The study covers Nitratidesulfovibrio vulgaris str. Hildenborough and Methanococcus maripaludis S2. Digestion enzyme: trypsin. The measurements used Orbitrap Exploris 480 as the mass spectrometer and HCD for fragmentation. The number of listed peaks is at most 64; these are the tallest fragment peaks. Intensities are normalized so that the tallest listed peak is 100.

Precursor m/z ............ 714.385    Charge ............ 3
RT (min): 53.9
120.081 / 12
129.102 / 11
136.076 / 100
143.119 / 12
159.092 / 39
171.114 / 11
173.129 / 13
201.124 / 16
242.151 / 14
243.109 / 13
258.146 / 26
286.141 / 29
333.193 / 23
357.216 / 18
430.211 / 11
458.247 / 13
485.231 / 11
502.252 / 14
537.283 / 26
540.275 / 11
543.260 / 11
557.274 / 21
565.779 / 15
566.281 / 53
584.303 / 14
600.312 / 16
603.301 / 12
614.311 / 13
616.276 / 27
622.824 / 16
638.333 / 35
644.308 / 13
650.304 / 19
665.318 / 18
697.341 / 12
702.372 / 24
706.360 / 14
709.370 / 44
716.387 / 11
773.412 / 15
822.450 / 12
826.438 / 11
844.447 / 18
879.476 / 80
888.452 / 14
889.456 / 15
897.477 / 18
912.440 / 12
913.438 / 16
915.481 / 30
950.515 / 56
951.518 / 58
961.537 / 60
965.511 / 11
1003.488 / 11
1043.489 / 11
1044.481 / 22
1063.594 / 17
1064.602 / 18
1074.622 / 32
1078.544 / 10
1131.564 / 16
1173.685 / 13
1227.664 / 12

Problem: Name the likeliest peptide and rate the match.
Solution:
1. VTETTALGAAYLAGLATGFWK, firm, 99%

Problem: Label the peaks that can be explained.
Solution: 120.081 is imm. F | 129.102 is y1-18 | 136.076 is imm. Y | 143.119 is internal LG-28 | 159.092 is imm. W | 171.114 is internal LG | 173.129 is a2 | 201.124 is b2 | 242.151 is internal ALG | 333.193 is y2 | 537.283 is y4 | 603.301 is b6 | 638.333 is y5 | 709.370 is y6 | 716.387 is b7 | 773.412 is b8 | 822.450 is y7 | 826.438 is b9-18 | 844.447 is b9 | 879.476 is y8 | 897.477 is b10-18 | 915.481 is b10 | 950.515 is y9 | 951.518 is y9 M+1 | 1063.594 is y10 | 1064.602 is y10 M+1 | 1078.544 is b11